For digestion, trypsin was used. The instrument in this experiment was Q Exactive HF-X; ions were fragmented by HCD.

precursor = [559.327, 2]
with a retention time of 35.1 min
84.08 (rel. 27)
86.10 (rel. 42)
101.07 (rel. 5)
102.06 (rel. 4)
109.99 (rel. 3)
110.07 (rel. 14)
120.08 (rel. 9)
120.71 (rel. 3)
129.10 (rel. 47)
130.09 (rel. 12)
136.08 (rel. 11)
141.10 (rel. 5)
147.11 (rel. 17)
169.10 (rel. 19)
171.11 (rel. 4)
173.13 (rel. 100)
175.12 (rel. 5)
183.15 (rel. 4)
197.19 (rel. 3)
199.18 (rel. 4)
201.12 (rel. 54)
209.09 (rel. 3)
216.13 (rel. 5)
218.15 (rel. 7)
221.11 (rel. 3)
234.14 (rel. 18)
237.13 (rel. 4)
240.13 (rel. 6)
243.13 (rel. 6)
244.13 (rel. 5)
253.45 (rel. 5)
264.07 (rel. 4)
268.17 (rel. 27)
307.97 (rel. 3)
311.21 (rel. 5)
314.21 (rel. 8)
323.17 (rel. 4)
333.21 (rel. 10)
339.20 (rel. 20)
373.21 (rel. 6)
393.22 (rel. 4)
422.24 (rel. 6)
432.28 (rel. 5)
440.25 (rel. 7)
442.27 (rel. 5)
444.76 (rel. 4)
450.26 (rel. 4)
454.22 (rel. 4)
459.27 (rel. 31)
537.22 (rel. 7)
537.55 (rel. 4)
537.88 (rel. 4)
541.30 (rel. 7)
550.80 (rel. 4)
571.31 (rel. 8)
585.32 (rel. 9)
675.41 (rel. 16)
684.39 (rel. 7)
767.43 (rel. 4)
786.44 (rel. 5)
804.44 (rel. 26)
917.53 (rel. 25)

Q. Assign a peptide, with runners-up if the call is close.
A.
#1 SLLEDKVVSK (confidence 99%)

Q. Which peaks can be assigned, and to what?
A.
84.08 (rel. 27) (immonium K-NH3)
86.10 (rel. 42) (immonium L/I)
101.07 (rel. 5) (unknown)
102.06 (rel. 4) (immonium E)
109.99 (rel. 3) (unknown)
110.07 (rel. 14) (unknown)
120.08 (rel. 9) (unknown)
120.71 (rel. 3) (unknown)
129.10 (rel. 47) (y(1)-H2O)
130.09 (rel. 12) (y(1)-NH3)
136.08 (rel. 11) (unknown)
141.10 (rel. 5) (unknown)
147.11 (rel. 17) (y(1))
169.10 (rel. 19) (unknown)
171.11 (rel. 4) (unknown)
173.13 (rel. 100) (a(2))
175.12 (rel. 5) (unknown)
183.15 (rel. 4) (unknown)
197.19 (rel. 3) (unknown)
199.18 (rel. 4) (unknown)
201.12 (rel. 54) (b(2))
209.09 (rel. 3) (unknown)
216.13 (rel. 5) (y(2)-H2O)
218.15 (rel. 7) (unknown)
221.11 (rel. 3) (unknown)
234.14 (rel. 18) (y(2))
237.13 (rel. 4) (unknown)
240.13 (rel. 6) (unknown)
243.13 (rel. 6) (LE internal)
244.13 (rel. 5) (DK internal)
253.45 (rel. 5) (unknown)
264.07 (rel. 4) (unknown)
268.17 (rel. 27) (unknown)
307.97 (rel. 3) (unknown)
311.21 (rel. 5) (unknown)
314.21 (rel. 8) (b(3))
323.17 (rel. 4) (unknown)
333.21 (rel. 10) (y(3))
339.20 (rel. 20) (unknown)
373.21 (rel. 6) (unknown)
393.22 (rel. 4) (b(7)^2)
422.24 (rel. 6) (unknown)
432.28 (rel. 5) (y(4))
440.25 (rel. 7) (unknown)
442.27 (rel. 5) (DKVV internal)
444.76 (rel. 4) (unknown)
450.26 (rel. 4) (y(8)-H2O^2)
454.22 (rel. 4) (unknown)
459.27 (rel. 31) (y(8)^2)
537.22 (rel. 7) (unknown)
537.55 (rel. 4) (unknown)
537.88 (rel. 4) (unknown)
541.30 (rel. 7) (unknown)
550.80 (rel. 4) (unknown)
571.31 (rel. 8) (unknown)
585.32 (rel. 9) (unknown)
675.41 (rel. 16) (y(6))
684.39 (rel. 7) (unknown)
767.43 (rel. 4) (b(7)-H2O)
786.44 (rel. 5) (y(7)-H2O)
804.44 (rel. 26) (y(7))
917.53 (rel. 25) (y(8))

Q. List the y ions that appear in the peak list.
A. y1, y2, y3, y4, y6, y7 and y8.

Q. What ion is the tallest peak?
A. m/z 173.13: a(2), the first 2 residues (SL), charge 1+, minus CO.

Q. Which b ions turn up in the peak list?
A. b2, b3 and b7.

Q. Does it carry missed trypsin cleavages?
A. Yes, 1; the enzyme did not cut after K6.